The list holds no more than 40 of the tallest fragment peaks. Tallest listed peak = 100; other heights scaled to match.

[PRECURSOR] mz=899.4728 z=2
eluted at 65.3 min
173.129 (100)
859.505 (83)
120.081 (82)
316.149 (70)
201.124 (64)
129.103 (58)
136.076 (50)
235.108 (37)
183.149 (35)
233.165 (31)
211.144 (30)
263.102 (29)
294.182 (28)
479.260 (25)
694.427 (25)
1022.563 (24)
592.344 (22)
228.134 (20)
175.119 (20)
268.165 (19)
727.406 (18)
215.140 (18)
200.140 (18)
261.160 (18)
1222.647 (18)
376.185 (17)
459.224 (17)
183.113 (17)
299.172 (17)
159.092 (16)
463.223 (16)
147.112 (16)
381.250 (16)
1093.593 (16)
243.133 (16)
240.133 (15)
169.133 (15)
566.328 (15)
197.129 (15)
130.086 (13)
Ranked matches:
1. TVDFLEAYPGILGQKF, 0.99
Bond coverage: 10 of 15
Species: Mus musculus
Observed mass: 1796.931 Da
Cleavage: one end was not made by the enzyme
Order not shown by the fragments: T1-V2, P9-I11, G13-Q14, K15-F16
Peak identities: y2 at 294.182, y4 at 479.260, y5 at 592.344, y8 at 859.505, y9 at 1022.563, y10 at 1093.593, y11 at 1222.647, b2 at 201.124, b3 at 316.149, b4 at 463.223, b2-H2O at 183.113, a2 at 173.129, internal LE-CO at 215.140, internal FL-CO at 233.165, internal AY at 235.108, internal LE at 243.133, internal FL at 261.160, internal DF at 263.102, internal PGI at 268.165, internal LGQ at 299.172, internal DFL at 376.185, internal PGIL at 381.250, internal PGILGQ at 566.328, imm. F at 120.081, imm. Y at 136.076

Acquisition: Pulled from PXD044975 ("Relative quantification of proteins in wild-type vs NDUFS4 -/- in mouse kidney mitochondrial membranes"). The analysed material came from Mus musculus. Sample conditions: material: kidney mitochondrial membranes; genotype: wild type; health: healthy; time: age 4-5 weeks. Digestion: trypsin. Measured on Q Exactive HF (HCD).